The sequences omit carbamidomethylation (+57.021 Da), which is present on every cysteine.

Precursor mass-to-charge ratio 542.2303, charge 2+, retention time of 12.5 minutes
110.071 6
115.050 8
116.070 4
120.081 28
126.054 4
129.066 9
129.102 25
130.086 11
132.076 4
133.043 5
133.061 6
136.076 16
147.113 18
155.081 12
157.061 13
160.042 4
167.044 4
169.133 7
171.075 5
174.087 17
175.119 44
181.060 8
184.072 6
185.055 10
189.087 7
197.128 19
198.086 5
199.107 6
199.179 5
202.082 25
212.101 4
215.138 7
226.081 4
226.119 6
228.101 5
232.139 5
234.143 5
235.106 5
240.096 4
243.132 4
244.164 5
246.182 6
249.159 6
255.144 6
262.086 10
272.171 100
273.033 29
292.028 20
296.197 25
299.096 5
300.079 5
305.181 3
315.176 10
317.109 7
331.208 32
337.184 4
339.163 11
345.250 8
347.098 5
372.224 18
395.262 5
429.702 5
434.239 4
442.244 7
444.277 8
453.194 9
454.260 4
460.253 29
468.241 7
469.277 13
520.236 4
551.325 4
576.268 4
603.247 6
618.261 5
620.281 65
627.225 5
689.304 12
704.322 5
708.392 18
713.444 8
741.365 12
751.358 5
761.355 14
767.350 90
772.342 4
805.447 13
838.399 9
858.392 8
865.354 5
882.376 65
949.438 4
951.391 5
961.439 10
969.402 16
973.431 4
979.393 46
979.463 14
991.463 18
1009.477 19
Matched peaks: 175.119 y1 +R, 331.208 y3 +GV, 460.253 y4 +E, 620.281 y5 +C, 767.350 y6 +F, 882.376 y7 +D, 969.402 y8 +S, 202.082 b2 +NS, 317.109 b3 +D, 442.244 y4-H2O, 865.354 y7-NH3, 951.391 y8-H2O, 184.072 b2-H2O, 185.055 b2-NH3, 299.096 b3-H2O, 300.079 b3-NH3, 174.087 a2, 347.098 internal CEG, 120.081 imm F, 133.043 imm C(cam)
Likeliest peptide: NSDFCEGVR (0.99)
Mods: only the fixed ones | Calculated mass: 1082.4451 Da | Precursor error: +0.9 ppm | Backbone bonds with an ion: 7 of 8 | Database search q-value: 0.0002 | Protein match: 3-hydroxyisobutyryl-CoA hydrolase, mitochondrial (412796, A0A7M7GYA0) | Location: 383-391 | Precursor neutral mass: 1082.446 Da | Order not shown by the fragments: G7-V8

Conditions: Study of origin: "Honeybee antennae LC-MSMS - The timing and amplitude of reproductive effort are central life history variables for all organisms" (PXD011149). Biological source: Apis mellifera. Protease for the digest: trypsin. Spectra were acquired on Q Exactive.